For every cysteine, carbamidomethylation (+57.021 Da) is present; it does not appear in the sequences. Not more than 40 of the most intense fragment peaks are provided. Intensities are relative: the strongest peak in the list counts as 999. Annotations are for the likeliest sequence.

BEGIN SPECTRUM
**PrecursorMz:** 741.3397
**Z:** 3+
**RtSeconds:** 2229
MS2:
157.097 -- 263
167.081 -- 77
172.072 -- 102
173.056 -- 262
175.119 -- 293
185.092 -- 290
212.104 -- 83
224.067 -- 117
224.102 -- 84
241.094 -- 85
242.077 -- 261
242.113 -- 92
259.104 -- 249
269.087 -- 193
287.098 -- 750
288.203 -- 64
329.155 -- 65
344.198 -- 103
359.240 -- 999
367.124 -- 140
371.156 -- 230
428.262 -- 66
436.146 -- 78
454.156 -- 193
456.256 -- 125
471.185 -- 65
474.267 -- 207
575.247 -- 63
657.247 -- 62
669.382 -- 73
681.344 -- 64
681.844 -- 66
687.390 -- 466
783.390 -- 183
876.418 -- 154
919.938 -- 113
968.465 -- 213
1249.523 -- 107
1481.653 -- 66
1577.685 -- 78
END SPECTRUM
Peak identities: {"359.240": "y3", "287.098": "b3", "687.390": "y6", "175.119": "y1", "185.092": "int. PS", "157.097": "int. GV", "173.056": "b2", "259.104": "a3", "371.156": "int. PSGE", "968.465": "y19^2", "474.267": "y4", "454.156": "b5-NH3", "269.087": "b3-H2O", "783.390": "y15^2", "876.418": "y17^2", "367.124": "b4-NH3", "456.256": "y4-H2O", "919.938": "y18^2", "344.198": "y6^2", "172.072": "int. GN", "242.113": "int. PSG", "224.102": "int. PSG-H2O", "212.104": "int. NP", "167.081": "int. PS-H2O", "669.382": "y6-H2O", "681.844": "y13^2+i", "329.155": "int. N(deam)GR", "471.185": "b5", "681.344": "y13^2", "288.203": "y2", "575.247": "int. PSGEGF", "657.247": "b7"}
Peptide: N(deam)GNPSGEGFTSGVTNN(deam)GRDALR
P(correct): 0.85
Other candidates: NGN(deam)PSGEGFTSGVTNN(deam)GRDALR (0.10)
Positional isomers that this scan does not fully resolve.
Modifications: deamidation on N1 and deamidation on N16
Elemental formula: C89H140N30O37
Measured neutral mass: 2220.997 Da

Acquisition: The analysed material came from Escherichia coli. SLS lysis with heat and sonication, reduction, alkylation, trypsin digestion, C18 cleanup; pooled peptides split into 6 high-pH fractions for library; nanoLC C18 on Q Exactive Plus, DDA top10 for library, DIA 19 windows for samples. Sample conditions: run type: fraction series; material: cells; pool: peptides of all growth temperatures (37°C and 42°C); extract: high pH reversed-phase peptide fraction. Protease used: trypsin.